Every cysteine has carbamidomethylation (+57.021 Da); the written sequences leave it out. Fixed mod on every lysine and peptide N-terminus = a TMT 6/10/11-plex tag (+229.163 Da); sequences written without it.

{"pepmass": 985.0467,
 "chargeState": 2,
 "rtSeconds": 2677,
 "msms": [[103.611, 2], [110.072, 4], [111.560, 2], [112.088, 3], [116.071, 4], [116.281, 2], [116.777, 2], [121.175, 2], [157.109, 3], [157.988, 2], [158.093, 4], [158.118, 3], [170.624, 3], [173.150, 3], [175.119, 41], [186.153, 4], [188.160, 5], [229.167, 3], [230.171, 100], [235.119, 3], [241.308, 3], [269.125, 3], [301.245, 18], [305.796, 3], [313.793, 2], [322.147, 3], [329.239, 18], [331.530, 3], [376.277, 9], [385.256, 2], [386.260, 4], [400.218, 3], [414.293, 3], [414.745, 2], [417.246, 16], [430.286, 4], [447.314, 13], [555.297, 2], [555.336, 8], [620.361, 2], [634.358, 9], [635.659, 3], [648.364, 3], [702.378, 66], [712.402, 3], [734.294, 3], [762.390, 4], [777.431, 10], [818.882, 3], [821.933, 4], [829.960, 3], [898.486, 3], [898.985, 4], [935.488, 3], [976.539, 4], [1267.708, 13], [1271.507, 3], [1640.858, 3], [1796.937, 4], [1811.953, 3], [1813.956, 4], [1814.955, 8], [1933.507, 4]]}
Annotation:
- imm R-NH3, 112.088
- y1-H2O+, 157.109
- y1-NH3+, 158.093
- y1+, 175.119
- intact tag, 230.171
- a1+, 301.245
- b1+, 329.239
- y3-NH3+, 400.218
- y3+, 417.246
- b2+, 430.286
- a3+, 620.361
- b6++, 634.358
- y6+, 702.378
- b8++, 712.402
- precursor-NH3++, 976.539
- b6+, 1267.708
- y11+, 1640.858
Proposed peptides:
  VTW(diox)FKDGVEIER, probability 0.90
Matched intensity: 64%; Bond coverage: 6 of 11; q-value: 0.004; Source protein: Titin (Ttn, A2ASS6); Protein's organism: Mus musculus; Precursor neutral mass: 1968.079 Da; Order not shown by the fragments: W3-D6, G7-V8, I10-E11

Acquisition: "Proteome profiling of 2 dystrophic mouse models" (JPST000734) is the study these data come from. The sample under study is from Mus musculus. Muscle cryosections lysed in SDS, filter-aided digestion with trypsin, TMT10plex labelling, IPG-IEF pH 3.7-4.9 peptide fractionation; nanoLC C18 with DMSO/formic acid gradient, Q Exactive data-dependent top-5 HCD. Recorded for this sample: strain: C57BL/6 background; material: tibialis anterior muscle; health: mixed: healthy and Duchenne muscular dystrophy models; time: 16 weeks of age; multiplexed genotypes: wild type, mdx, mdx52 (3 mice each); fraction: IEF fraction 69. The peptides result from digestion with trypsin. Note that the data were acquired on Q Exactive with HCD fragmentation.